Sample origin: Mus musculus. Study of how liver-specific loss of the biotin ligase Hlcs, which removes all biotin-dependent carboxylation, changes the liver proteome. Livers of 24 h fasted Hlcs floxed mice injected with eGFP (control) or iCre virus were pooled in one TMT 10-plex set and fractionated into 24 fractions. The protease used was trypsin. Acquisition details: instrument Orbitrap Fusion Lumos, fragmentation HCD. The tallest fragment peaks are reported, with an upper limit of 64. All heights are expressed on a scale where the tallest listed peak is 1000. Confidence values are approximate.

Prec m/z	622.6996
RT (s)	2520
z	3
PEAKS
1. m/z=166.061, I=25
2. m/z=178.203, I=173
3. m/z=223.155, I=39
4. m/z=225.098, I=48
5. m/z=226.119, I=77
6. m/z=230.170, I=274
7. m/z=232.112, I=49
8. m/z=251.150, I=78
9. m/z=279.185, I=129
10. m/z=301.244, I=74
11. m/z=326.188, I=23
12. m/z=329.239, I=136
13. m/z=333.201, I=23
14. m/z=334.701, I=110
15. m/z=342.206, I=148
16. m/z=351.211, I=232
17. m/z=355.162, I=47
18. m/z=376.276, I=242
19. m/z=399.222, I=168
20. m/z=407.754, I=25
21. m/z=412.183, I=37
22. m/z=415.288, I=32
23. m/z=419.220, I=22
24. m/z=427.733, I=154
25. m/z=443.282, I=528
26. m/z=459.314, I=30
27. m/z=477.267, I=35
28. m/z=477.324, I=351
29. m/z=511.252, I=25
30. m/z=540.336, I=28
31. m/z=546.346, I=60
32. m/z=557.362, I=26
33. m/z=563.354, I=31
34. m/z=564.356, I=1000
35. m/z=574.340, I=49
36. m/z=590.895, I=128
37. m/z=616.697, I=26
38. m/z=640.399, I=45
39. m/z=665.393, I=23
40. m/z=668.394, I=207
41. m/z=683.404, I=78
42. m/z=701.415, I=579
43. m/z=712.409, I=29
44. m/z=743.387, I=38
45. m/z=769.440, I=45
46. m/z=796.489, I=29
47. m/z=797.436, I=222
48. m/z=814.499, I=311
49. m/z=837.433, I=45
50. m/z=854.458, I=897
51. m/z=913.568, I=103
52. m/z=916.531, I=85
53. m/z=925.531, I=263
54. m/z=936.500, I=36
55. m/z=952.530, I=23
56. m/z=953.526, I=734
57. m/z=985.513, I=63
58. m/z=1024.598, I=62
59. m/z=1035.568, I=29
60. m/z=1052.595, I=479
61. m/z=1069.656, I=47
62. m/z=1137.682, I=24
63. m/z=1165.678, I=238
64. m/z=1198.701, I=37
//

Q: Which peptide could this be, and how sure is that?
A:
1. [TMT6plex]-VNPQEGVVLHSTK[TMT6plex] [99%]

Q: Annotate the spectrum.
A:
ion	m/z
y1	376.276
y2	477.324
y3	564.356
y4	701.415
y4++	351.211
y5	814.499
y5++	407.754
y6	913.568
y8	1069.656
y9	1198.701
y11++	712.409
b1	329.239
b2	443.282
b3	540.336
b4	668.394
b5	797.436
b6	854.458
b7	953.526
b8	1052.595
b9	1165.678
y2-H2O	459.314
y3-H2O	546.346
y4-H2O	683.404
y4-H2O++	342.206
y5-H2O	796.489
b6-NH3	837.433
b7-NH3	936.500
b8-NH3	1035.568
a1	301.244
a2	415.288
a4	640.399
a5	769.440
a7	925.531
a8	1024.598
a9	1137.682
parent-H2O+++	616.697
internal LH-CO	223.155
internal HS	225.098
internal PQ	226.119
internal LH	251.150
internal PQE	355.162
internal PQEG	412.183
internal PQEGV	511.252
cleaved tag	230.170

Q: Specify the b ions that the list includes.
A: b1, b2, b3, b4, b5, b6, b7, b8 and b9.

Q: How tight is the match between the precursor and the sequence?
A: Expected m/z 622.6998; deviation -0.4 ppm.

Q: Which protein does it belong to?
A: Bifunctional UDP-N-acetylglucosamine 2-epimerase/N-acetylmannosamine kinase (Gne, Q91WG8), residues 478 to 490.